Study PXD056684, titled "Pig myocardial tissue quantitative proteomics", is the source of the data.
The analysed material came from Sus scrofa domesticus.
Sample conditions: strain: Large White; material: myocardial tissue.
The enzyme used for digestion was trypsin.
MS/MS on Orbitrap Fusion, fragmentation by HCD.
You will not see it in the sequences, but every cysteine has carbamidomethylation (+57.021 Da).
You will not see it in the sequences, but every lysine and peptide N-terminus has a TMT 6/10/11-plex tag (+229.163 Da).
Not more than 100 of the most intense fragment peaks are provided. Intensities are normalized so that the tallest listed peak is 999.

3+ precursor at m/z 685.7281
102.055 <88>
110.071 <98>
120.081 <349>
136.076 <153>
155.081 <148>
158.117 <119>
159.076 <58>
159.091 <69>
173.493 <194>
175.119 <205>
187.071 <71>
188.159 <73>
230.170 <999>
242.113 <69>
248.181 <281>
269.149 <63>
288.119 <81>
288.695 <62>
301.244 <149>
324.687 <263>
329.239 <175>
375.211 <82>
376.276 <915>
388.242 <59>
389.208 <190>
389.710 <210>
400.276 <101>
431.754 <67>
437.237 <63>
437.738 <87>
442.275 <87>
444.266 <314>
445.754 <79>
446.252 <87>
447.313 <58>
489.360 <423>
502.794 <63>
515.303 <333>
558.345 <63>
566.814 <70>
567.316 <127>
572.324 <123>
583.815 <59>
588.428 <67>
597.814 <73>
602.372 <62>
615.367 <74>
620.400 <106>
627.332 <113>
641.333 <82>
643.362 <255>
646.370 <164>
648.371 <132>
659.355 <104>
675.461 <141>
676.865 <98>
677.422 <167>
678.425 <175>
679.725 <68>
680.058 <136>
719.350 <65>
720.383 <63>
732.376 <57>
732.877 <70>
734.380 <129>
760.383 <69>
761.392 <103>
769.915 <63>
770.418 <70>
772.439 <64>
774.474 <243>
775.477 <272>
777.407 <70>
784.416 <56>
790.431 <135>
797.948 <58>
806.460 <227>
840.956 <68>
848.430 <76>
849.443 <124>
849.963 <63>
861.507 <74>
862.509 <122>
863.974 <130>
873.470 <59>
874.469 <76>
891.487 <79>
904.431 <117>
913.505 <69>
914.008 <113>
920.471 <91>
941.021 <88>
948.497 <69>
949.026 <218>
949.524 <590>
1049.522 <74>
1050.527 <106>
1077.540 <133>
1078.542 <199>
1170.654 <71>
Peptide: VDQSILTGESVSVIK and a sodium ion in place of a proton (+21.982 Da), position not fixed by the fragments (confidence 90%)
Precursor neutral mass: 2054.162 Da
Assigned peaks: 230.170: whole tag, 301.244: a_1, 329.239: b_1, 376.276: y_1, 444.266: b_2, 489.360: y_2, 572.324: b_3, 588.428: y_3, 659.355: b_4, 675.461: y_4, 679.725: p-H2O^3, 680.058: p-NH3^3, 772.439: b_5, 797.948: y_13-NH3^2, 806.460: y_13^2, 863.974: y_14^2, 1170.654: y_9